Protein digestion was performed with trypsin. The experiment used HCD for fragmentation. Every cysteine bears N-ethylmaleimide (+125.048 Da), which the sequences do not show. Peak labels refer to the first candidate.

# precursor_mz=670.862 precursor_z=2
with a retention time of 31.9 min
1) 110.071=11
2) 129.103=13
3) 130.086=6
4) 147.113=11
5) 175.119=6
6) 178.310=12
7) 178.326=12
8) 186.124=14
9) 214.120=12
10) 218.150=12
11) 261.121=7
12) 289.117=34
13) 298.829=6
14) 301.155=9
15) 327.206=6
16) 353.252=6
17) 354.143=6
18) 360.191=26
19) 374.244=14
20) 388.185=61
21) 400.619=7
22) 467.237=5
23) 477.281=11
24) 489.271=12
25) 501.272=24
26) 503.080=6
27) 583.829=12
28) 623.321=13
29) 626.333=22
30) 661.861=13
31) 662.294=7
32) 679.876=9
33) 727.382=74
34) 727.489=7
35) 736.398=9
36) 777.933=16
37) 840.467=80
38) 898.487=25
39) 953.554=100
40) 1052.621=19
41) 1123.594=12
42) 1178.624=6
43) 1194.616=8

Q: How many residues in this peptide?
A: It has 13 residues.

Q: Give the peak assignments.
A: 147.113 -> y1 +K | 218.150 -> y2 +A | 374.244 -> y4 +GV | 489.271 -> y5 +D | 626.333 -> y6 +H | 727.382 -> y7 +T | 840.467 -> y8 +I | 953.554 -> y9 +L | 477.281 -> y9++ | 1052.621 -> y10 +V | 583.829 -> y11++ +N | 289.117 -> b3 +SSN | 388.185 -> b4 +V | 501.272 -> b5 +L | 1123.594 -> b11 | 1194.616 -> b12 +A | 129.103 -> y1-H2O | 130.086 -> y1-NH3 | 261.121 -> a3 | 360.191 -> a4 | 661.861 -> parent-H2O++ | 186.124 -> internal NV-CO | 214.120 -> internal NV | 301.155 -> internal SNV | 327.206 -> internal NVL | 354.143 -> internal THD | 110.071 -> imm. H

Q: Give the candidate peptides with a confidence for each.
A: SSNVLITHDGVAK, probability 99%

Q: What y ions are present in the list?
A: y1, y2, y4, y5, y6, y7, y8, y9, y10 and y11.